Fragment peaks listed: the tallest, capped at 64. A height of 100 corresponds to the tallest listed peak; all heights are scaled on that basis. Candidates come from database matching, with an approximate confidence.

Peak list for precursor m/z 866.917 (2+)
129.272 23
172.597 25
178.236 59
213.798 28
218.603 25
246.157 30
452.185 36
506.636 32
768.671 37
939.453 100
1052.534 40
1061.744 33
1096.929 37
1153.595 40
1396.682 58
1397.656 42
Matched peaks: 246.157 is y2, 939.453 is y8, 1052.534 is y9, 1153.595 is y10, 1396.682 is y12, 452.185 is b4
Likeliest peptide: AQHDQTIYLSNSEAR
Confidence in the match: fairly high
Mods: none
Share of listed intensity explained: 47%
Bonds covered: 6 of 14
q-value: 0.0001
From protein: Uncharacterized protein LOC113491950 (LOC113491950, A0A7E5V9M9)
Observed mass: 1731.819 Da

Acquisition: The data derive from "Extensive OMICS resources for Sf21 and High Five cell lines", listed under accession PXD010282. Species in the dataset: Spodoptera frugiperda and Trichoplusia ni. Conditions of this sample: strain: High Five; material: cells; extract: tryptic peptides, high pH reversed-phase prefractionated; method: MaxQuant Andromeda peak list, HCD FTMS. Proteolysis: trypsin. The software merged each recognised isotope cluster into one peak at charge 1.